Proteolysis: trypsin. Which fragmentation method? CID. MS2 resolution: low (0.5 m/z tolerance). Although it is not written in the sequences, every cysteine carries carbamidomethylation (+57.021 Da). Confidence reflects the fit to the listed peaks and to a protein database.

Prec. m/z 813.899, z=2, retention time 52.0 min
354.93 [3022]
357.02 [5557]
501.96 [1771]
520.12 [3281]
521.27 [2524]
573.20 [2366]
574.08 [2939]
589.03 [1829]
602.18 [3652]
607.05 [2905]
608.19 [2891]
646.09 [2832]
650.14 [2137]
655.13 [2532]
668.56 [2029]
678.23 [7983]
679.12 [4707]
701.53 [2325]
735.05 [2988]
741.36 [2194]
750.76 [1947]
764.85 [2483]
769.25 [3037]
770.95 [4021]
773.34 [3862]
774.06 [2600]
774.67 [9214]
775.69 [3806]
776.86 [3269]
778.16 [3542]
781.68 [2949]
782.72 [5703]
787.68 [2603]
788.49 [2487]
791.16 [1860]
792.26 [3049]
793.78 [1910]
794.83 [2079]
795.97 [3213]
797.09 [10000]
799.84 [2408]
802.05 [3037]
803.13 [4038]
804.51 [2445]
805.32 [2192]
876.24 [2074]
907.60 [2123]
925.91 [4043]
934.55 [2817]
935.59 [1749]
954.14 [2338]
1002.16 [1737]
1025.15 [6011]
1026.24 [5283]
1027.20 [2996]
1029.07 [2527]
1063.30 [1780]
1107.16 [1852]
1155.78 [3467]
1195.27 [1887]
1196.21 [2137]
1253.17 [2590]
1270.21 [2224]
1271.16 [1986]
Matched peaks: 357.02: y3+ | 520.12: y4+ | 607.05: y5+ | 678.23: y6+ | 1025.15: y9+ | 602.18: b6+ | 655.13: b7-H2O+ | 574.08: a6+
Leading candidate: TGICGIAM[+15.9949]EASYPIK, 99%
Modifications: oxidation on M8; Share of listed intensity explained: 17%; Bond coverage: 5 of 14; Neutral mass: 1625.783 Da; Stretches of unproven order: T1-I6, A7-E9, P13-K15